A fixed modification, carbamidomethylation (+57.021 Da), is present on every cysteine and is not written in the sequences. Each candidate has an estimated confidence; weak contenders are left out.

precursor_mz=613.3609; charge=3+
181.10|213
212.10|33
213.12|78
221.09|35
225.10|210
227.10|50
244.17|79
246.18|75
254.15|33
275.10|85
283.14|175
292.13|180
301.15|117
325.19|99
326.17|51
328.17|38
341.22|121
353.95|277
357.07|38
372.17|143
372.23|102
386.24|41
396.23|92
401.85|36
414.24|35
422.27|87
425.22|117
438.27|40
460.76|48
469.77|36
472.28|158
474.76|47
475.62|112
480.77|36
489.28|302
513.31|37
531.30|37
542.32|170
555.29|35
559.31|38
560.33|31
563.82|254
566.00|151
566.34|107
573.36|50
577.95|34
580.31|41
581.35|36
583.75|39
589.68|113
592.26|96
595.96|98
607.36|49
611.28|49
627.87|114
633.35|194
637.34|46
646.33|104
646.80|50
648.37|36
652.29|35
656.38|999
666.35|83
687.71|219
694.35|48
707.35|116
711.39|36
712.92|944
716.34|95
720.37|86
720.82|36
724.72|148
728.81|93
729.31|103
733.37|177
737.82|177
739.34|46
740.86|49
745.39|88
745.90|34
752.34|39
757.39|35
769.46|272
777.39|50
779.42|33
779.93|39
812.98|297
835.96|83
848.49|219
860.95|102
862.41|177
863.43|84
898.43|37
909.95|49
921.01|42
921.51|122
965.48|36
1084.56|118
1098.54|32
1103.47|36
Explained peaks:
b4-H2O 283.14
b4 301.15
a5 386.24
b5-H2O 396.23
b5 414.24
y7(2+) 422.27
b11-H2O(2+) 489.28
y15(3+) 542.32
y10(2+) 563.82
y16(3+) 566.00
b7-H2O 566.34
y17(3+) 589.68
prec-H2O(3+) 607.36
y11(2+) 627.87
y12(2+) 656.38
y13(2+) 712.92
y14(2+) 769.46
y15(2+) 812.98
y16(2+) 848.49
Proposed peptide: AAASILGKPADRVNVTVR
Assignment confidence: 90%
Chemical formula: C79H140N26O24
Calculated mass: 1837.0534 Da
Matched intensity: 41%
Neutral mass: 1837.061 Da
Residues whose order the peaks leave open: P9-D11, R12-R18

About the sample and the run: Species sampled: Homo sapiens. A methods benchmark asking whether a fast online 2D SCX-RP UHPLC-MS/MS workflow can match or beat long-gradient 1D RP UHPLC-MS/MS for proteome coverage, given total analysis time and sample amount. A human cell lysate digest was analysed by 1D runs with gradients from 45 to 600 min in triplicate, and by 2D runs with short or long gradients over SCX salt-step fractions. Experimental condition: run type: fraction series; material: cell lysate tryptic digest; method: 2D SCX-RP UHPLC-MS/MS, long gradients; fraction: SCX 500 mM salt step. The experiment used HCD for fragmentation.